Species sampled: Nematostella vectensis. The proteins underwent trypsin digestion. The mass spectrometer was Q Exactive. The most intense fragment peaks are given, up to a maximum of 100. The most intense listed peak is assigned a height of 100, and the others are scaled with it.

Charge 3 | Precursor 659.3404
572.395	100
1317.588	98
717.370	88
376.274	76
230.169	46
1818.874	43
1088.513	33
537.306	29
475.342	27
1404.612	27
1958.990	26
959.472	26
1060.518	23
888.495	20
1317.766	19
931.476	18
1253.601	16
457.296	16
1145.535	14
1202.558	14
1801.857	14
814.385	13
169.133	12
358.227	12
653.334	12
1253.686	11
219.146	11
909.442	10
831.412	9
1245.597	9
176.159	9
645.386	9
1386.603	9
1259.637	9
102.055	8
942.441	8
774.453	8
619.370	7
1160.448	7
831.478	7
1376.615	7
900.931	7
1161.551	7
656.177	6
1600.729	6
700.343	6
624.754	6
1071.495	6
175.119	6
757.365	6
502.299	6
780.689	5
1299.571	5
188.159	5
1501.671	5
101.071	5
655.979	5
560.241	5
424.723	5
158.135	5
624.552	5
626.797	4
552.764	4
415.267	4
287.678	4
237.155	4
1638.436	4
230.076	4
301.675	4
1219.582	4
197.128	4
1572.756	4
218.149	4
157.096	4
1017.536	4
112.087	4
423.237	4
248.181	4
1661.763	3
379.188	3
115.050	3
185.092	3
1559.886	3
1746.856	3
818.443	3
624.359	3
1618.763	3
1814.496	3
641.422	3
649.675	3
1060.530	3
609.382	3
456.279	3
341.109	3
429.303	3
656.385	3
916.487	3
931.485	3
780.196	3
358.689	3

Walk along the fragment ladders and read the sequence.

The precursor ion (m/z 659.3404, charge 3+) has a neutral mass of 1974.999 Da.

The y series goes from the C-terminus, and its starting value is water plus a proton (19.018):
y1 376.274: +357.256 = K(+229.16)
y2 475.342: +99.068 = V
y3 572.395: +97.053 = P
y5 774.453: +202.058 = perhaps A + M, or D + S (order unknown)
y6 831.478: +57.025 = G
y7 888.495: +57.017 = G
y8 1017.536: +129.041 = E
y 1259.637: +242.101 = perhaps N + Q (order unknown)
Subtract the last y ion from the whole peptide (MH+): 716.37 = residues left unassigned

b series, read from the N-terminus, starting from a proton (1.007):
b 717.370: +716.363 = residues left unassigned
b 831.412: +114.042 = a mass that would fit N, or G + G
b 959.472: +128.060 = Q
b 1088.513: +129.041 = E
b 1145.535: +57.022 = G
b 1202.558: +57.023 = G
b 1317.588: +115.030 = D
b 1404.612: +87.024 = S
b 1501.671: +97.059 = P
b 1600.729: +99.058 = V
Spacing between the final b ion and MH+ minus water: 357.27 = K(+229.16)

Sequence with mass gaps: [716.363 Da][114.042 Da]QEGGDSPVK(tmt).

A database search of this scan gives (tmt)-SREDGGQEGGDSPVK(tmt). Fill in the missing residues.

The gap of 716.363 is (tmt)-SRED, calculated 716.366.
The gap of 114.042 is GG, calculated 114.043.
Calculated mass 1975.001 Da; observed 1974.999 Da.

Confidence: almost certain, 99%
Peaks accounted for: 101.071: imm(Q), 102.055: imm(E), 112.087: imm(R-17), 115.050: GG internal, 157.096: SP-28 internal, 169.133: PV-28 internal, 185.092: SP internal, 197.128: PV internal, 230.076: DGG internal, 230.169: cleaved tag, 237.155: b2^2+, 301.675: b3^2+, 376.274: y1, 379.188: b5-17^2+, 456.279: b2-17, 475.342: y2, 572.395: y3, 641.422: y4-18, 653.334: p-18^3+, 700.343: b4-17, 717.370: b4, 757.365: b5-17, 774.453: y5, 814.385: b6-17, 831.412: b6, 831.478: y6, 888.495: y7, 931.476: a7, 942.441: b7-17, 959.472: b7, 1017.536: y8, 1060.518: a8, 1071.495: b8-17, 1088.513: b8, 1145.535: b9, 1202.558: b10, 1259.637: y11, 1299.571: b11-18, 1317.588: b11, 1376.615: a12, 1386.603: b12-18, 1404.612: b12, 1501.671: b13, 1600.729: b14